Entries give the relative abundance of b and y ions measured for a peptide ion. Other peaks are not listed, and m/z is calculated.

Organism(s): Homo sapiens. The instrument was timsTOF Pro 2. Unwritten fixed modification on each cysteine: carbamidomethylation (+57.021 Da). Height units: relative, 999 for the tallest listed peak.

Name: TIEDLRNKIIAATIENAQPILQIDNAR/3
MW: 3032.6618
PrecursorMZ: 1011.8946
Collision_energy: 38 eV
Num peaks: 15
584.328 601 y_10++
588.310 617 y_5+
669.891 999 b_12++
716.369 268 y_6+
776.956 536 b_14++
829.453 739 y_7+
898.499 926 b_16++
934.018 601 b_17++
998.047 731 b_18++
1039.589 512 y_9+
1167.648 300 y_10+
1196.700 406 b_10+
1238.685 520 y_11+
1338.774 422 b_12+
1352.728 471 y_12+

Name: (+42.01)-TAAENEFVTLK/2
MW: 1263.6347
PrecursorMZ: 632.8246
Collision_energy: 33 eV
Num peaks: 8
361.245 549 y_3+
460.313 695 y_4+
607.381 324 y_5+
736.424 490 y_6+
850.467 344 y_7+
979.509 999 y_8+
1050.547 364 y_9+
1121.584 370 y_10+

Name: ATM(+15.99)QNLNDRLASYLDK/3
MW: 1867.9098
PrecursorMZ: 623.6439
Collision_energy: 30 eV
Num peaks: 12
320.127 376 b_3+
375.224 431 y_3+
483.274 724 y_8++
597.809 532 y_10++
654.351 953 y_11++
675.313 724 b_6+
711.373 788 y_12++
775.402 999 y_13++
809.440 568 y_7+
848.920 467 y_14++
899.444 431 y_15++
1194.611 101 y_10+

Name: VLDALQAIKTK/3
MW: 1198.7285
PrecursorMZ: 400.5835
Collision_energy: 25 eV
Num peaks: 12
328.187 340 b_3+
376.255 509 y_3+
401.263 849 y_7++
489.340 260 y_4+
494.295 829 y_9++
512.308 110 b_5+
550.837 669 y_10++
560.377 999 y_5+
688.435 490 y_6+
801.519 569 y_7+
872.556 290 y_8+
987.583 220 y_9+

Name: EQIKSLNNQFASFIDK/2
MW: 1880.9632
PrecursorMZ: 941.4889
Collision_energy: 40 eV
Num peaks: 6
371.193 795 b_3+
375.224 377 y_3+
586.320 540 b_5+
680.361 571 y_6+
955.488 999 y_8+
1183.574 520 y_10+

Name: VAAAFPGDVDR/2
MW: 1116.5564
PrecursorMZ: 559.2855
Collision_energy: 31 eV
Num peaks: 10
313.187 202 b_4+
389.214 220 y_3+
504.241 280 y_4+
557.308 211 b_6+
561.263 112 y_5+
658.315 999 y_6+
805.384 530 y_7+
876.421 366 y_8+
947.458 202 y_9+
1018.495 297 y_10+

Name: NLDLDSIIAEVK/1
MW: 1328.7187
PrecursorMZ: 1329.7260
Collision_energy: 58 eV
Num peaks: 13
446.261 621 y_4+
456.245 210 b_4+
559.345 898 y_5+
658.304 839 b_6+
672.429 999 y_6+
759.461 781 y_7+
771.388 579 b_7+
874.488 596 y_8+
884.472 420 b_8+
955.509 84 b_9+
987.572 428 y_9+
1084.552 588 b_10+
1183.620 336 b_11+

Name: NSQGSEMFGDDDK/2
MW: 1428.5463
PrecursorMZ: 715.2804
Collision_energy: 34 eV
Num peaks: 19
330.141 436 b_3+
377.167 477 y_3+
387.162 161 b_4+
474.194 482 b_5+
492.194 609 y_4+
549.215 976 y_5+
603.237 201 b_6+
696.284 999 y_6+
734.277 310 b_7+
827.324 344 y_7+
881.346 69 b_8+
938.367 792 b_9+
956.367 574 y_8+
1043.399 413 y_9+
1053.394 505 b_10+
1100.420 924 y_10+
1228.479 419 y_11+
1283.448 149 b_12+
1315.511 57 y_12+

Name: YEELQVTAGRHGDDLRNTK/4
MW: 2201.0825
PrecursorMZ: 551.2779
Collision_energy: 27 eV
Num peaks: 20
293.113 451 b_2+
316.198 217 y_5++
373.711 110 y_6++
422.156 239 b_3+
459.736 248 y_8++
518.305 318 y_4+
535.240 221 b_4+
631.389 248 y_5+
634.826 234 y_11++
663.298 208 b_5+
670.345 362 y_12++
720.869 999 y_13++
728.844 314 b_13++
746.416 371 y_6+
770.403 539 y_14++
786.358 203 b_14++
834.432 464 y_15++
890.974 331 y_16++
918.464 177 y_8+
1055.523 133 y_9+